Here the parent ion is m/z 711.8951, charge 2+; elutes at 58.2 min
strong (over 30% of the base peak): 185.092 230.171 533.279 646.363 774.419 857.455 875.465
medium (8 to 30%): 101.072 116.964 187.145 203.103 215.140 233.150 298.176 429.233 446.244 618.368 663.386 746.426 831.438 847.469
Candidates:
* [TMT6plex]-SESLQTITTTL (prob. 0.99)
Modified residues: a TMT 6/10/11-plex tag on the N-terminus
Elemental formula: C58[13C]4H108N13[15N]O23
Error: -4.2 ppm
Explained intensity: 89%
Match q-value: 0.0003
Neutral mass: 1421.776 Da
Order not fixed by the main ion series: S1-E2, I7-T9, T10-L11
Fragment assignments: y2 (233.15), b2 (446.24), b3 (533.28), b4 (646.36), b5 (774.42), b6 (875.47), y2-18 (215.14), b6-18 (857.46), a4 (618.37), a5 (746.43), a6 (847.47), int(TT-18) (185.09), int(TT) (203.10), immonium Q (101.07), whole tag (230.17)

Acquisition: The sample was obtained from Danio rerio. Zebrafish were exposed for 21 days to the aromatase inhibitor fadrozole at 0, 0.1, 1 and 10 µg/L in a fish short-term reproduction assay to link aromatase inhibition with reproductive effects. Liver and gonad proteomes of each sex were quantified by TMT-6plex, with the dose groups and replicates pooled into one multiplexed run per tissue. Sample details: material: liver; time: 21 days exposure. For digestion, trypsin was used. Spectra from Q Exactive.